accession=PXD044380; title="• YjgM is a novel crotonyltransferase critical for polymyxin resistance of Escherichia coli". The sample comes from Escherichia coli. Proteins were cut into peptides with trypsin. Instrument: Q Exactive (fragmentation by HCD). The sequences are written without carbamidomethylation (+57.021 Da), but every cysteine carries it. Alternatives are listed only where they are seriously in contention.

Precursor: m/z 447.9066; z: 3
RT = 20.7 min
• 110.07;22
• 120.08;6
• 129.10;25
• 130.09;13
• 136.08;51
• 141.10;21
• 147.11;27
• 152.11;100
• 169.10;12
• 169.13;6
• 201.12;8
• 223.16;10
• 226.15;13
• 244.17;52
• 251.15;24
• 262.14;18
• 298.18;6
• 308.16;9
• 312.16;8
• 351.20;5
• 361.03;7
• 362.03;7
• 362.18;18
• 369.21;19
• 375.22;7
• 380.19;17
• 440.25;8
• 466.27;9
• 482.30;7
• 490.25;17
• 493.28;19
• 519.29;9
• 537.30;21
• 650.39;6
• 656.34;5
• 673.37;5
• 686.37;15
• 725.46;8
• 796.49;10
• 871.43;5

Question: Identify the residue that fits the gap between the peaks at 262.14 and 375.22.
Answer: The difference is 113.08, which corresponds to leucine or isoleucine (L/I), residue mass 113.08.

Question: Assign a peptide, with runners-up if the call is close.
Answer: HLELYK(cr)DIDK - confident, 99%

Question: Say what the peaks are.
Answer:
imm. Y: 136.08
y1: 147.11
y1-H2O: 129.10
b2: 251.15
imm. H: 110.07
b4: 493.28
b3-H2O: 362.18
y2: 262.14
b3: 380.19
y4: 490.25
y5: 686.37
y1-NH3: 130.09
a2: 223.16
int(K(cr)D): 312.16
y3: 375.22
b5: 656.34

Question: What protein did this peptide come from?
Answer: Mannonate dehydratase (uxuA, Q8XEG9), residues 196 to 205.

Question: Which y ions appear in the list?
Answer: y1, y2, y3, y4 and y5.